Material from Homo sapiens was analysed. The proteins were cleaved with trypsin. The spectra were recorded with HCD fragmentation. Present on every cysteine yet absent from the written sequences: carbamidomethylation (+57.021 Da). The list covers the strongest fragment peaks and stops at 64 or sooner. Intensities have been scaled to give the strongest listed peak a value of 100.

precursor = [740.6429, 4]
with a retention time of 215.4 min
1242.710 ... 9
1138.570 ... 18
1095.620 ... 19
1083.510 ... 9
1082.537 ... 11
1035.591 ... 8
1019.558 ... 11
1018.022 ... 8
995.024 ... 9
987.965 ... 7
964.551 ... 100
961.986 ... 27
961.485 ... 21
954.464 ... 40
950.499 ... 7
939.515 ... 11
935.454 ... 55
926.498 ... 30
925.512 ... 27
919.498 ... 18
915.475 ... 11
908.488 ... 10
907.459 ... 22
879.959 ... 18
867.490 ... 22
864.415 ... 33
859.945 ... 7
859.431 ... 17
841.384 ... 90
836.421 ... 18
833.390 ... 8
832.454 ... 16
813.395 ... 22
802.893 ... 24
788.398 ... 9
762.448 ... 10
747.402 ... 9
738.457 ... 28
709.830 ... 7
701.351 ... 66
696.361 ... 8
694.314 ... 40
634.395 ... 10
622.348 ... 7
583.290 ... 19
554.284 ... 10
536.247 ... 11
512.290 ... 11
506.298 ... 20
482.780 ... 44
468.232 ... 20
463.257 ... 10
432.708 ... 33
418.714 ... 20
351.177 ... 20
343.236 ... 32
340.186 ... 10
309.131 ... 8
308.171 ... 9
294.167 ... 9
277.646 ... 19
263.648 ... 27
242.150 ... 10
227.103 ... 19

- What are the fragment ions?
    343.236 y3+ +PVK
  506.298 y4+ +Y
  634.395 y5+ +K
  762.448 y6+ +Q
  925.512 y7+ +Y
  463.257 y7++
  1095.620 y9+ +GI
  1242.710 y10+ +F
  832.454 y14++
  939.515 y16++ +TL
  536.247 b4+
  694.314 b6+ +TG
  841.384 b7+ +F
  954.464 b8+ +L
  1082.537 b9+ +Q
  802.893 b14++
  859.431 b15++ +L
  961.485 b17++ +FG
  1018.022 b18++ +I
  908.488 y7-NH3+
  995.024 y17-NH3++
  583.290 b10-H2O++
  308.171 internal LGH
  309.131 internal GHN
  961.986 b17++ isotope

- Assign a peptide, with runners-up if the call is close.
  YRTDTGFLQTLGHNLFGIYQKYPVK
Confidence: 0.99

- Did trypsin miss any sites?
  2, C-terminal to R2 and K21.

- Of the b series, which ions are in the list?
  b4, b6, b7, b8, b9, b14, b15, b17 and b18.